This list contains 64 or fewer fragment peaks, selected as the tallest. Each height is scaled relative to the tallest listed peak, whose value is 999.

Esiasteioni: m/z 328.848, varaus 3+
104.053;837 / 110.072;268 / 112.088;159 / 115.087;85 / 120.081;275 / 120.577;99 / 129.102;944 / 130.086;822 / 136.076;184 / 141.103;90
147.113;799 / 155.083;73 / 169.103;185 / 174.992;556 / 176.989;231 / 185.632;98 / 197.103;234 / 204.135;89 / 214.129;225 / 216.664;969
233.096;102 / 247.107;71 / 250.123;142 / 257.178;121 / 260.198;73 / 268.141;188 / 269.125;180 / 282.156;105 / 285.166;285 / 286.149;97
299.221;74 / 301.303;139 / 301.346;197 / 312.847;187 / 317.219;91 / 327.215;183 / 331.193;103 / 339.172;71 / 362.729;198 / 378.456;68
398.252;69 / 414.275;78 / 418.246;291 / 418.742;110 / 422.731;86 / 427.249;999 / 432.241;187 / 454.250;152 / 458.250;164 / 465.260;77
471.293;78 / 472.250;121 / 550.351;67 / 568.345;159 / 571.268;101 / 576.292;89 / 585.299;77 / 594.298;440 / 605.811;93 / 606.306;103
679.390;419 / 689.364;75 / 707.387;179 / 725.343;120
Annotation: 147.113 is y1 +K, 260.198 is y2 +I, 317.219 is y3 +G, 414.275 is y4 +P, 471.293 is y5 +G, 568.345 is y6 +P, 362.729 is y7(2+) +R, 427.249 is y8(2+) +E, 285.166 is y8(3+), 571.268 is b5, 725.343 is b7 +PG, 129.102 is y1-H2O, 130.086 is y1-NH3, 418.246 is y8-H2O(2+), 233.096 is a2, 104.053 is Imm-M, 112.088 is Imm-R-NH3
Interpretation: MERPGPGIK
Match confidence: 0.99
Other candidates: -
Calculated monoisotopic mass: 983.5222 Da; Source protein: Inositol-3-phosphate synthase 1 (Isyna1, Q9JHU9); Organism: Mus musculus; Order not shown by the fragments: none

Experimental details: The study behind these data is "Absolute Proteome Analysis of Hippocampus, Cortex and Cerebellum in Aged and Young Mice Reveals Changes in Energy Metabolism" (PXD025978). The sample analysed here came from Mus musculus. Experimental condition: strain: C57BL/10J; extract: SDS lysate, MED FASP LysC and trypsin digest. The digestion used trypsin. The peptide ions were fragmented by HCD; the mass spectrometer was Q Exactive HF.